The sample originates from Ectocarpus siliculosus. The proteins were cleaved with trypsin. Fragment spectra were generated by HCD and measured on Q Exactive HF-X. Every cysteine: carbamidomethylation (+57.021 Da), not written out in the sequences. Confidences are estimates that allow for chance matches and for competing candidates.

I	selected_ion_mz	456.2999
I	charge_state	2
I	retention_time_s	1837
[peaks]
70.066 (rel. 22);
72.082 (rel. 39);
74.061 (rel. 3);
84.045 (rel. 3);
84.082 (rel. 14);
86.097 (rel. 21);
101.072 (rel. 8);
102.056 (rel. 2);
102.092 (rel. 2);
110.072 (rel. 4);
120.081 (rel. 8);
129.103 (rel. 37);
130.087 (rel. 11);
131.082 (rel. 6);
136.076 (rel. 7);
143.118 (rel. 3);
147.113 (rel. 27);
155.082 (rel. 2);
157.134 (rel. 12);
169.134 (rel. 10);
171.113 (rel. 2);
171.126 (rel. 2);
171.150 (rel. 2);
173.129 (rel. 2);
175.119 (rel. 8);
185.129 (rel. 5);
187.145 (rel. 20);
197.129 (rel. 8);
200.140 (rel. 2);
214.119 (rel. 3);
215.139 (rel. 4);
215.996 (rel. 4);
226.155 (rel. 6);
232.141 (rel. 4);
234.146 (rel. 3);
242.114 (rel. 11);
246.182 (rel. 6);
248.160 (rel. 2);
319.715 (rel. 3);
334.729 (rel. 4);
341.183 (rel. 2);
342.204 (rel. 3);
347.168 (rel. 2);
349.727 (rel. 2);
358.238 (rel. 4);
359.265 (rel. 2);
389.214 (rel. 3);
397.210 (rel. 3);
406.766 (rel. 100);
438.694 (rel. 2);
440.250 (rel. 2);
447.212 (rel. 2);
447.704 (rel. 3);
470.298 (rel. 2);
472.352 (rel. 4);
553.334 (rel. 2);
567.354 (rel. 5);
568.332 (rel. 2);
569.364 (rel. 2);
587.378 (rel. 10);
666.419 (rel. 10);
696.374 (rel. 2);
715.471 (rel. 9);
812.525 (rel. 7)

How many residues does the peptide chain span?
Length: 8 residues.

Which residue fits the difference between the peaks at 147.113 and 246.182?
With a residue mass of 99.068, valine (V) matches the gap of 99.069.

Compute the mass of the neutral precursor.
910.585 Da, obtained as 2 × (m/z − 1.00728).

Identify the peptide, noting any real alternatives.
VPKDILVK
Probability correct: 99%
Runners-up: -

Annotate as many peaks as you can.
70.066,P immonium
72.082,V immonium
84.082,K-NH3 immonium
86.097,L/I immonium
129.103,y1-H2O
130.087,y1-NH3
147.113,y1
169.134,a2
197.129,b2
226.155,internal PK
246.182,y2
341.183,internal PKD
342.204,internal DIL
349.727,y6-NH3^2
358.238,y6^2
359.265,y3
406.766,y7^2
440.250,b4
470.298,internal KDIL
472.352,y4
553.334,b5
567.354,internal PKDIL
569.364,y5-H2O
587.378,y5
666.419,b6
715.471,y6
812.525,y7

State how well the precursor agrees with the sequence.
Theoretical m/z 456.2999; mass error +0.1 ppm.

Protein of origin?
Manganese stabilising protein (PsbO, D8LG03), residues 310 to 317.

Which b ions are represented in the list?
b2, b4, b5 and b6.

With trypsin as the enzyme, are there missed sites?
1, namely after K3.